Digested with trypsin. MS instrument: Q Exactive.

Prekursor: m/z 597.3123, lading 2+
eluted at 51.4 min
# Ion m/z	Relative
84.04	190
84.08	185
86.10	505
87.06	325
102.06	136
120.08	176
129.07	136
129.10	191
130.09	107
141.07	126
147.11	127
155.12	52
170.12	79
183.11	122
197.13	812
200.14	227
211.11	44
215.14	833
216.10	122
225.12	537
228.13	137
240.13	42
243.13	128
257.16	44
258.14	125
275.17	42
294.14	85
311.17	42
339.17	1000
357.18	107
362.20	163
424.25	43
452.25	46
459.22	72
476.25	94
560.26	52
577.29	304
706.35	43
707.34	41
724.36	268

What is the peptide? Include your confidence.
  ELNLFTNSQK (very high, 99%)

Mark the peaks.
y(1) (147.11) | y(2) (275.17) | y(3) (362.20) | y(4) (476.25) | y(5) (577.29) | y(6) (724.36) | b(2) (243.13) | b(3) (357.18) | y(1)-H2O (129.10) | y(1)-NH3 (130.09) | y(2)-H2O (257.16) | y(2)-NH3 (258.14) | y(4)-NH3 (459.22) | y(5)-NH3 (560.26) | y(6)-H2O (706.35) | y(6)-NH3 (707.34) | b(2)-H2O (225.12) | b(3)-H2O (339.17) | b(4)-H2O (452.25) | a(1) (102.06) | a(2) (215.14) | int(LN-CO) (200.14) | int(TN) (216.10) | int(LN) (228.13) | immonium E-H2O (84.04) | immonium K-NH3 (84.08) | immonium L/I (86.10) | immonium N (87.06) | immonium F (120.08)

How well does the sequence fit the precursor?
By calculation the m/z is 597.3117, which means an error of +1.0 ppm.

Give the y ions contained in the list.
y1, y2, y3, y4, y5 and y6.

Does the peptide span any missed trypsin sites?
Count: 0.